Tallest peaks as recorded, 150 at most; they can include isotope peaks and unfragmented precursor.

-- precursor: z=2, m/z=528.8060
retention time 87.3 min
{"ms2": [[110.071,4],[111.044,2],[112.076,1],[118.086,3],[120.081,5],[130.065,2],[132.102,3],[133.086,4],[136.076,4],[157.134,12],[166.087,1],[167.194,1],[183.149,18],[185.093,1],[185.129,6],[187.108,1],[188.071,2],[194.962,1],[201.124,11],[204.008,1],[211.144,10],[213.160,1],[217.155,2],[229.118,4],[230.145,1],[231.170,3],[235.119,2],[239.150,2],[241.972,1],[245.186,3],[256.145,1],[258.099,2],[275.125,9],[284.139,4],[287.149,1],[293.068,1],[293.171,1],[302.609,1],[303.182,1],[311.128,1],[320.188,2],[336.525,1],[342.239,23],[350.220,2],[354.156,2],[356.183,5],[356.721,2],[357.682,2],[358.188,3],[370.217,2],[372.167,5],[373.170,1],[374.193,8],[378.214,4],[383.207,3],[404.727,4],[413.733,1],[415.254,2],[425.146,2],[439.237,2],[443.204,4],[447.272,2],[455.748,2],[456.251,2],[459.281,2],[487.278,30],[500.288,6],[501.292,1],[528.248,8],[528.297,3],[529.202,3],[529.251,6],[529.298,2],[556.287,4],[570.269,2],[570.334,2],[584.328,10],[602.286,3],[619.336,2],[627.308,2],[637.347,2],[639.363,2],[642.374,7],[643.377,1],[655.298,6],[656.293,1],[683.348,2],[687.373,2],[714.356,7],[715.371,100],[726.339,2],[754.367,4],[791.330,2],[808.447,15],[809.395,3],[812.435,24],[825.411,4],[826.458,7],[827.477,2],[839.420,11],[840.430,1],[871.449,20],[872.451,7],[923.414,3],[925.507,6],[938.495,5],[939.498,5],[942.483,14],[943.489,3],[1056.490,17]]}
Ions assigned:
y1	132.102
y2	245.186
y3	342.239
y5	570.334
b2	275.125
b3	374.193
b4	487.278
b5	584.328
b6	715.371
b6(2+)	358.188
b8	925.507
b3-H2O	356.183
a4	459.281
a6	687.373
int(IP-CO)	183.149
int(IP)	211.144
int(VI)	213.160
int(HVI)	350.220
int(IPMP)	439.237
int(HVIP)	447.272
imm H	110.071
Top hit: HHVIPMPLL - 99%
Elemental formula: C50H81N13O10S | Precursor mass error: +2.3 ppm | Intensity explained: 42% | Bonds covered: 7 of 8 | Source protein: Zinc transporter 6 (SLC30A6, Q6NXT4) | Protein positions: 356-364 | Species: Homo sapiens | Measured neutral mass: 1055.597 Da | Stretches of unproven order: none
Probably mixed in: LAAYHPWVV [z=2] - y1 118.086, b2 185.129, y2 217.155, y4 500.288, b5 556.287, y5 637.347, b7 839.420, y7 871.449, b8 938.495, y8 942.483

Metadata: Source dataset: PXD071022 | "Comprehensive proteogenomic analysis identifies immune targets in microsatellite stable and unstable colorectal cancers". Source organism: Homo sapiens. Sample conditions: material: primary tumor tissue (colon); clinical group: colorectal adenocarcinoma; extract: HLA class I peptides (W6/32 immunoprecipitation). No protease step here; the peptides were measured undigested. Recorded on Orbitrap Ascend.